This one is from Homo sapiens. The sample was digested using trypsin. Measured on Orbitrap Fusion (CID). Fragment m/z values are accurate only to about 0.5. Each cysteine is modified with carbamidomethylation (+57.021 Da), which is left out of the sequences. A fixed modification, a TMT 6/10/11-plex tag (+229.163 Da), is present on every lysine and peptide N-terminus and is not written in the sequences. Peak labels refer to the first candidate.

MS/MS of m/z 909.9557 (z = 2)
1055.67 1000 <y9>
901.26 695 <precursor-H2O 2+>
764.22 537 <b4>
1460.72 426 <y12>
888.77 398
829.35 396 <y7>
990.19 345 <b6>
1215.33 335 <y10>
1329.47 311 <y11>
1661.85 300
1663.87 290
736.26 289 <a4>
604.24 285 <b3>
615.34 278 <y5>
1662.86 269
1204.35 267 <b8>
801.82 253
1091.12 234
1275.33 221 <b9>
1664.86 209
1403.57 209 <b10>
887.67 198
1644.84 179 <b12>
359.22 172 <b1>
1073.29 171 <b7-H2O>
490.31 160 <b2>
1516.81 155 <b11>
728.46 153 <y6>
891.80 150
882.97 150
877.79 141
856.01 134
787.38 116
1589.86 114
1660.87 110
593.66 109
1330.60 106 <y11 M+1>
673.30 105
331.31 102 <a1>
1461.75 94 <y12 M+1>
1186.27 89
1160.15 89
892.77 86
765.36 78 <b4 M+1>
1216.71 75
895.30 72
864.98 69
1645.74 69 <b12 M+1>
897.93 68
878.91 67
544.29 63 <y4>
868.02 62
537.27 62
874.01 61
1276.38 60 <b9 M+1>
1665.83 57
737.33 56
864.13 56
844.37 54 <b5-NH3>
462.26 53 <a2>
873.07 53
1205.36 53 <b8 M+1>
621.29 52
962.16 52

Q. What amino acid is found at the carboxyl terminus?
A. It is arginine (R).

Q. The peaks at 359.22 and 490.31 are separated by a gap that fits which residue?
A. With a residue mass of 131.04, methionine (M) matches the gap of 131.09.

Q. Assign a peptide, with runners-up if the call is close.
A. EMNCPETIAQIQR - 0.99

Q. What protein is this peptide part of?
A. Protein O-glucosyltransferase 2 (POGLUT2, Q6UW63), residues 150 to 162.